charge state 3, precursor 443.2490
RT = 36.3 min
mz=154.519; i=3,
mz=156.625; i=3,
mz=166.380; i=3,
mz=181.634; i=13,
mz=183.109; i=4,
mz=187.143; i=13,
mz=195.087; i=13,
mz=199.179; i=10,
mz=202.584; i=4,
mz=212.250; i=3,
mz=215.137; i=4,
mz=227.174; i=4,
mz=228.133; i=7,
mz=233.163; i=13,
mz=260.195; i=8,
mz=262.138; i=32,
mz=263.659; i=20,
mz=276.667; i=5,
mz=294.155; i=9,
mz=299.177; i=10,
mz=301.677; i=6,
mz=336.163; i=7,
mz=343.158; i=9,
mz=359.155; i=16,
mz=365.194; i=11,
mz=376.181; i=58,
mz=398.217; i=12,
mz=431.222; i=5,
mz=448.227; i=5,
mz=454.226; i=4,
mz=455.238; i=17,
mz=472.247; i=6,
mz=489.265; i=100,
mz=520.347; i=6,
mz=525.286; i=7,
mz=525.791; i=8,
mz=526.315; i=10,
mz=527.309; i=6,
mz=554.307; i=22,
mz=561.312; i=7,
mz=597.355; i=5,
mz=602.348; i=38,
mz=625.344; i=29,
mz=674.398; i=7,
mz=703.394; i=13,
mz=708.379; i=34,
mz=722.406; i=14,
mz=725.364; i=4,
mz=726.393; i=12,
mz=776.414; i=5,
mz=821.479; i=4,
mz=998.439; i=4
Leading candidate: FIHGVATLLNDK
Estimated probability: 99%
Other candidates: none
Modified residues: none | Elemental formula: C61H98N16O17 | Monoisotopic mass: 1326.7296 Da | Precursor mass error: -3.3 ppm | Matched intensity: 75% | Bonds covered: 8 of 11 | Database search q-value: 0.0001 | Organism: Saccharomyces cerevisiae
Explained peaks: y4 (489.265), y3 (376.181), y5 (602.348), b7-H2O (708.379), y2 (262.138), b6 (625.344), b5 (554.307), b4 (455.238), y3-NH3 (359.155), internal-TL-CO (187.143), a2 (233.163), internal-HG (195.087), y6 (703.394), b7 (726.393), b3 (398.217), internal-HGVA (365.194), internal-LL-CO (199.179), a5 (526.315), internal-LND (343.158), internal-HGV (294.155), b10-NH3++ M+1 (525.791), b10-NH3++ (525.286), internal-LN (228.133), y5++ (301.677), internal-TL (215.137), internal-LL (227.174)

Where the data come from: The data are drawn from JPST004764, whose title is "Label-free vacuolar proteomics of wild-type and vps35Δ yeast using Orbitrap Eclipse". The material is from Saccharomyces cerevisiae. Recorded for this sample: strain: BY4741; material: isolated vacuoles; genotype: vps35 deletion; time: stationary phase. Proteins were cut into peptides with trypsin. Run on Orbitrap Eclipse, fragmented with HCD.